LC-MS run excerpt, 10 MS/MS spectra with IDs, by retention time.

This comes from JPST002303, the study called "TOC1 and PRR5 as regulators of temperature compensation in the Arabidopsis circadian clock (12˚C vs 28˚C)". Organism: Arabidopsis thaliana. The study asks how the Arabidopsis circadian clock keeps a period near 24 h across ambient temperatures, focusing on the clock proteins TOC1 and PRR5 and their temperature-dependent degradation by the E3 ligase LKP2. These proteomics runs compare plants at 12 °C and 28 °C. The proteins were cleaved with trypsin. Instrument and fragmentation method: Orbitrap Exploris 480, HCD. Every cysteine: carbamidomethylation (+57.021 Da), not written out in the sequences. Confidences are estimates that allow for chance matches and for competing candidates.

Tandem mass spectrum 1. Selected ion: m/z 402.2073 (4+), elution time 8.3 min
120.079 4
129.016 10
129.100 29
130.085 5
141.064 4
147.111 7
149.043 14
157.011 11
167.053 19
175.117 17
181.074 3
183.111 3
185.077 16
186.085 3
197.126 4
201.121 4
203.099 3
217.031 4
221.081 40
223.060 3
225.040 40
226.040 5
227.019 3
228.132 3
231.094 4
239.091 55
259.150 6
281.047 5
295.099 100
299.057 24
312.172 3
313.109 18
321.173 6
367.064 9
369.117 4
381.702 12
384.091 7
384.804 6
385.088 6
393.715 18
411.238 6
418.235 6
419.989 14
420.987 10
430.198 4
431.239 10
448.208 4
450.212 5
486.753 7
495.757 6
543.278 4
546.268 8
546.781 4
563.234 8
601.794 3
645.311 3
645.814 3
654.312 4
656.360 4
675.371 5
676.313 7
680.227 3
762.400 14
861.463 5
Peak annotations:
- 175.117: y1
- 418.235: y3
- 675.371: y5
- 762.400: y6
- 381.702: y6(2+)
- 861.463: y7
- 431.239: y7(2+)
- 495.757: y8(2+)
- 654.312: y11(2+)
- 228.132: b3
- 486.753: y8-H2O(2+)
- 601.794: y10-H2O(2+)
- 645.311: y11-H2O(2+)
- 645.814: y11-H2O(2+) M+1
Suggested sequence: IGGASETEVSEKKDR
Reliability: fairly confident, 90%
Theoretical neutral mass: 1604.8006 Da
Bond coverage: 8 of 14

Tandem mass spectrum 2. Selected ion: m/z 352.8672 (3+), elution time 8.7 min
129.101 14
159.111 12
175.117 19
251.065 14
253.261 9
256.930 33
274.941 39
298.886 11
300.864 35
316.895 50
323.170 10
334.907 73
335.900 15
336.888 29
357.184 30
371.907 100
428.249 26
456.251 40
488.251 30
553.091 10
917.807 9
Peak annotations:
- 175.117: y1
- 488.251: y5
- 357.184: b3
- 456.251: b4
Suggested sequence: RAEVLGNAAR
Reliability: fairly confident, 90%
Theoretical neutral mass: 1055.5836 Da
Bond coverage: 4 of 9

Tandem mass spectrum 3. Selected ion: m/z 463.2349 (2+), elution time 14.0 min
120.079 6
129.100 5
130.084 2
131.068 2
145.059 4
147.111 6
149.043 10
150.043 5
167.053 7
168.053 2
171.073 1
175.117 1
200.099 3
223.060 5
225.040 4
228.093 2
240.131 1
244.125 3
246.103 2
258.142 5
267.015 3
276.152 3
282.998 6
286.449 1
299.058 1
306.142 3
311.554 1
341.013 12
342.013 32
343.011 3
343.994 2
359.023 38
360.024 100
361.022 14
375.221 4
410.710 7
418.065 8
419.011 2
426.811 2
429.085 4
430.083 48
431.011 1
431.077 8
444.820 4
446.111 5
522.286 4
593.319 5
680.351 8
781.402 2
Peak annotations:
- 147.111: y1
- 276.152: y2
- 375.221: y3
- 522.286: y4
- 593.319: y5
- 680.351: y6
- 781.402: y7
- 145.059: b2
- 246.103: b3
- 129.100: y1-H2O
- 130.084: y1-NH3
- 258.142: y2-H2O
- 410.710: y8-H2O(2+)
- 228.093: b3-H2O
- 120.079: F immonium
Suggested sequence: SGTSAFVEK
Reliability: fairly confident, 90%
Theoretical neutral mass: 924.4553 Da
Bond coverage: 7 of 8

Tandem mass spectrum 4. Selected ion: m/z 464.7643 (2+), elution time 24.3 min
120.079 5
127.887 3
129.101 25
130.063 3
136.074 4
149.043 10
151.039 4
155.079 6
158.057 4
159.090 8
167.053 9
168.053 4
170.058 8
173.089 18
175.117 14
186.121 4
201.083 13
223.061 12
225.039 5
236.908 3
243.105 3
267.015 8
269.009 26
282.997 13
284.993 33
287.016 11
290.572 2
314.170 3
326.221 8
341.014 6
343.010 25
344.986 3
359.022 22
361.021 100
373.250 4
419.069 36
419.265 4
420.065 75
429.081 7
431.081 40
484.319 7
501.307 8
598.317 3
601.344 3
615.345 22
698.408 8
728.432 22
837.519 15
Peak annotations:
- 175.117: y1
- 373.250: y3
- 501.307: y4
- 615.345: y5
- 728.432: y6
- 201.083: b2
- 314.170: b3
- 598.317: y5-NH3
- 173.089: a2
Suggested sequence: AELNQVVR
Reliability: confident, 99%
Theoretical neutral mass: 927.5138 Da
Bond coverage: 5 of 7

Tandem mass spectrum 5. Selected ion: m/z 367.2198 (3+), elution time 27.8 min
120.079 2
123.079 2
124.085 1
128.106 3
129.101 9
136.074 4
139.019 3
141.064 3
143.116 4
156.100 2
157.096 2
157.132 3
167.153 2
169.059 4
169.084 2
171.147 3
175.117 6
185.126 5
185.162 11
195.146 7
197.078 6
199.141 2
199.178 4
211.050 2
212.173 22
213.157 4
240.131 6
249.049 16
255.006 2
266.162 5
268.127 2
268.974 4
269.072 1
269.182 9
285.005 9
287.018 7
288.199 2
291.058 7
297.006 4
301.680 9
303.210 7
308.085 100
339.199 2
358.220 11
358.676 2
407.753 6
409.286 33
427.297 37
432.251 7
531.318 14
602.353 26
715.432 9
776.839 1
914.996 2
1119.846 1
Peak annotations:
- 175.117: y1
- 303.210: y2
- 432.251: y3
- 531.318: y4
- 266.162: y4(2+)
- 602.353: y5
- 301.680: y5(2+)
- 715.432: y6
- 358.220: y6(2+)
- 407.753: y7(2+)
- 169.059: b2-H2O
- 268.127: b3-H2O
Suggested sequence: EGVVLAVEKR
Reliability: confident, 99%
Theoretical neutral mass: 1098.6397 Da
Bond coverage: 7 of 9

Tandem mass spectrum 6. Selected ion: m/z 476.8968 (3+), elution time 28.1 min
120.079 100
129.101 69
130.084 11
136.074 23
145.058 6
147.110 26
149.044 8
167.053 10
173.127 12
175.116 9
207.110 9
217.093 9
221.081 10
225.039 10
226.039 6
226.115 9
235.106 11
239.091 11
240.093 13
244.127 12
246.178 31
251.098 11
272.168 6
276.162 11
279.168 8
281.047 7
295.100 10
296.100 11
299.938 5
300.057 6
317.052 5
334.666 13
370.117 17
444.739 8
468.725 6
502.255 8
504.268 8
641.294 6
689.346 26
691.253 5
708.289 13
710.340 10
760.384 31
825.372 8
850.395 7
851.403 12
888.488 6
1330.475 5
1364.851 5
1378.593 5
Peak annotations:
- 175.116: y1
- 276.162: y2
- 504.268: y4
- 689.346: y6
- 760.384: y7
- 444.739: y8(2+)
- 502.255: y9(2+)
- 641.294: y11(2+)
- 244.127: y4-NH3(2+)
- 235.106: a2
- 120.079: F immonium
- 136.074: Y immonium
Suggested sequence: FDYDKAGQVETR
Reliability: confident, 99%
Theoretical neutral mass: 1427.6681 Da
Bond coverage: 8 of 11

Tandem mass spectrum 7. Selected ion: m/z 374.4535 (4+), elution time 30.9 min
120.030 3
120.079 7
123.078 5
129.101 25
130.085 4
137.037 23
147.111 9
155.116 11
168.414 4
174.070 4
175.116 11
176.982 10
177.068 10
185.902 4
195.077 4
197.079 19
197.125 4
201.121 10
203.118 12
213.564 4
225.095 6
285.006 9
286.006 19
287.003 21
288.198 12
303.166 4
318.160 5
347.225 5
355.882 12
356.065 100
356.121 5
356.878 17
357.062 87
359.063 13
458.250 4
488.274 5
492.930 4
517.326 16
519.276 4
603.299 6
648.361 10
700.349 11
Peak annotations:
- 175.116: y1
- 288.198: y2
- 488.274: y4
- 603.299: y5
- 700.349: y6
- 458.250: b4
Suggested sequence: TKVELSHPDAELR
Reliability: fairly confident, 90%
Theoretical neutral mass: 1493.7838 Da
Bond coverage: 6 of 12

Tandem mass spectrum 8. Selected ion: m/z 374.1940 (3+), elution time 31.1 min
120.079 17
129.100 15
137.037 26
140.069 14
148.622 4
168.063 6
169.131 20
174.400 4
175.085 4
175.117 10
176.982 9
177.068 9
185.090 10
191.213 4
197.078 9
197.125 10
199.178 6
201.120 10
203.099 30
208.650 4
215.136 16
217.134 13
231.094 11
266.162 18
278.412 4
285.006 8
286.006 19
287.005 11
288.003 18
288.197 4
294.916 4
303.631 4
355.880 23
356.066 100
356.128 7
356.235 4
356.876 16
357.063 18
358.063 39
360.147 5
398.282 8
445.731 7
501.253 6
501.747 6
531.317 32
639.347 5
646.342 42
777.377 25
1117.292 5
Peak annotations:
- 531.317: y4
- 266.162: y4(2+)
- 646.342: y5
- 777.377: y6
- 445.731: y7(2+)
- 231.094: b2
- 501.253: y8-H2O(2+)
- 501.747: y8-NH3(2+)
- 203.099: a2
- 398.282: internal LRK
Suggested sequence: TELMDLRKD
Reliability: confident, 99%
Theoretical neutral mass: 1119.5594 Da
Bond coverage: 4 of 8
Taxon: Arabidopsis thaliana

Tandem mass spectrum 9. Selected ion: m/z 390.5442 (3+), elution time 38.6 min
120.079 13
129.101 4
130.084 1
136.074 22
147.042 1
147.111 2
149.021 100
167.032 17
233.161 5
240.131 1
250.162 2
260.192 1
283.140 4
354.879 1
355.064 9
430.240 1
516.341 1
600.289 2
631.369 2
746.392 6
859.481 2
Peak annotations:
- 147.111: y1
- 260.192: y2
- 516.341: y4
- 631.369: y5
- 746.392: y6
- 859.481: y7
- 430.240: y7(2+)
- 129.101: y1-H2O
- 130.084: y1-NH3
- 250.162: y4-NH3(2+)
- 283.140: a2
- 120.079: F immonium
- 136.074: Y immonium
Suggested sequence: YFLDDQKLK
Reliability: confident, 99%
Theoretical neutral mass: 1168.6128 Da
Bond coverage: 6 of 8

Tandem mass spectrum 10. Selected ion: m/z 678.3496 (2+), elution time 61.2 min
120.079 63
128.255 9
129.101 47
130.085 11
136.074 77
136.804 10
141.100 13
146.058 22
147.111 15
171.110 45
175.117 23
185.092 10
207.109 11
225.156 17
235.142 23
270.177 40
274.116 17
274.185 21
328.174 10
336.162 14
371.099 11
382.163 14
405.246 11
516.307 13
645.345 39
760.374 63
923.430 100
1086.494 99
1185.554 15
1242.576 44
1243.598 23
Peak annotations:
- 175.117: y1
- 274.185: y2
- 516.307: y4
- 645.345: y5
- 760.374: y6
- 923.430: y7
- 1086.494: y8
- 1185.554: y9
- 1242.576: y10
- 171.110: b2
- 270.177: b3
- 136.074: Y immonium
Suggested sequence: IGVYYDEIEVR
Reliability: fairly confident, 90%
Theoretical neutral mass: 1354.6769 Da
Bond coverage: 9 of 10